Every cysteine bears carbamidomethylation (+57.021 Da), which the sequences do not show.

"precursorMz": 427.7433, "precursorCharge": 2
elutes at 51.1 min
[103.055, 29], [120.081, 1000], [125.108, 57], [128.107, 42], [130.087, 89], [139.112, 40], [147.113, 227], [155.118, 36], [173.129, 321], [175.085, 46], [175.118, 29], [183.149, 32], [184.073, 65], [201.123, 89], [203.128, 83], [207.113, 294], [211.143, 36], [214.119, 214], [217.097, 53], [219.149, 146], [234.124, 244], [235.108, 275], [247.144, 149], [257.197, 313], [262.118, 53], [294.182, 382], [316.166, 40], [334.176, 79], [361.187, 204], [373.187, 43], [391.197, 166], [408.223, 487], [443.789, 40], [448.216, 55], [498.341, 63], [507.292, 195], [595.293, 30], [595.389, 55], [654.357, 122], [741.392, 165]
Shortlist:
#1 LSFVNFK - 0.99
Mods: none; Theoretical neutral mass: 853.4698 Da; Explained intensity: 83%; Bond coverage: 6 of 6; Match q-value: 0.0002; Measured neutral mass: 853.472 Da; Order not fixed by the main ion series: none
Peak labels: 120.08 is imm F, 130.09 is y1-NH3, 147.11 is y1, 173.13 is a2, 201.12 is b2, 207.11 is int. SF-CO, 214.12 is int. VN, 217.10 is int. SF-H2O, 219.15 is int. FV-CO, 234.12 is int. NF-CO, 235.11 is int. SF, 247.14 is int. FV, 262.12 is int. NF, 294.18 is y2, 316.17 is int. SFV-H2O, 334.18 is int. SFV, 361.19 is int. FVN, 391.20 is y3-NH3, 408.22 is y3, 448.22 is int. SFVN, 507.29 is y4, 654.36 is y5, 741.39 is y6

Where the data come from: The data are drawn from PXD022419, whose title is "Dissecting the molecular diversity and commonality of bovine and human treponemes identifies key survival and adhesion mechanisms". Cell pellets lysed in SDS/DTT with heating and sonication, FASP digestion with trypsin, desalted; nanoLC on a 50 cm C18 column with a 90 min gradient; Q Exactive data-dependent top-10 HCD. Experimental condition: material: cell pellet. Enzyme used for proteolysis: trypsin. The mass spectrometer was Q Exactive.